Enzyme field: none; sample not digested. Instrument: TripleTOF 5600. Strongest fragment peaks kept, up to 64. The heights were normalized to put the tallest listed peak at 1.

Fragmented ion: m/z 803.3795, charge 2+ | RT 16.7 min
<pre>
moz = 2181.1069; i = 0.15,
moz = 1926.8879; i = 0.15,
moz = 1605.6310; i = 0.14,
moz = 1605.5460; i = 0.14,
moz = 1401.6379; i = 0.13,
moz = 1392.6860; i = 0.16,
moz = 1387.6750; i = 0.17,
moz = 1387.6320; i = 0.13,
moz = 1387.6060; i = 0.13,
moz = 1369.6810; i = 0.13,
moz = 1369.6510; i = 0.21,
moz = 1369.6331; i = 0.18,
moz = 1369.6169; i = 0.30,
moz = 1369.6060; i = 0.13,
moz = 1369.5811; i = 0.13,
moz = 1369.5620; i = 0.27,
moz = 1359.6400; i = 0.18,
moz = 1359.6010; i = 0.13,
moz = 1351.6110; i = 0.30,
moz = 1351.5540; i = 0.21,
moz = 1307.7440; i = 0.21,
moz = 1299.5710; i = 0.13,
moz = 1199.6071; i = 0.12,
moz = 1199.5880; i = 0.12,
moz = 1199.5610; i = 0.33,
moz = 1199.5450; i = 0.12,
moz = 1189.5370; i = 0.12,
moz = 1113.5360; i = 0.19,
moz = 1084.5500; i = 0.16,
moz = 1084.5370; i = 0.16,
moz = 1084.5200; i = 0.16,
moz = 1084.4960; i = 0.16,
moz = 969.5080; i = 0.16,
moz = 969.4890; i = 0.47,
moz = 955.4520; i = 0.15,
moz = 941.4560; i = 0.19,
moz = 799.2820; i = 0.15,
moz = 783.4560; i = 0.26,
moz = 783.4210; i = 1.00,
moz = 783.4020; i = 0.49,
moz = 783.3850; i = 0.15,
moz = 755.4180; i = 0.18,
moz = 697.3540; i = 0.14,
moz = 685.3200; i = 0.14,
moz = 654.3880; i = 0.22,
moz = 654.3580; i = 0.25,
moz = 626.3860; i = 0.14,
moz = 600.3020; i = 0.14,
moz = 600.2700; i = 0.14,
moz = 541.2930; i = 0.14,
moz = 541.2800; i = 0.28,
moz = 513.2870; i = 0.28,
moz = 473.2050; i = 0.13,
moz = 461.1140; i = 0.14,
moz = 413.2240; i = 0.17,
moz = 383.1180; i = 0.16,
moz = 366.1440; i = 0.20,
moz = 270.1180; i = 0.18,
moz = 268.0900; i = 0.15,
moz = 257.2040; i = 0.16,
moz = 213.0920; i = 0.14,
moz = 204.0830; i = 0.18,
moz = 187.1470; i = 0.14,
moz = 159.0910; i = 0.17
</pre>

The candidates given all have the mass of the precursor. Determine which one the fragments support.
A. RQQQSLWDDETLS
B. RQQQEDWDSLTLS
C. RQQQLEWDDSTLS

RQQQLEWDDSTLS, labeled C. Matching b and y ions: 3 for A, 3 for B and 9 for C.

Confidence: 99%
Peak assignments: b6 = 783.4020; b7 = 969.4890; b11-H2O = 1369.6169; b4 = 541.2800; a4 = 513.2870; b5 = 654.3580; a6 = 755.4180; imm. W = 159.0910; b3 = 413.2240; b8 = 1084.5200; b11-H2O++ = 685.3200; b9++ = 600.2700; b11 = 1387.6320; b9 = 1199.5450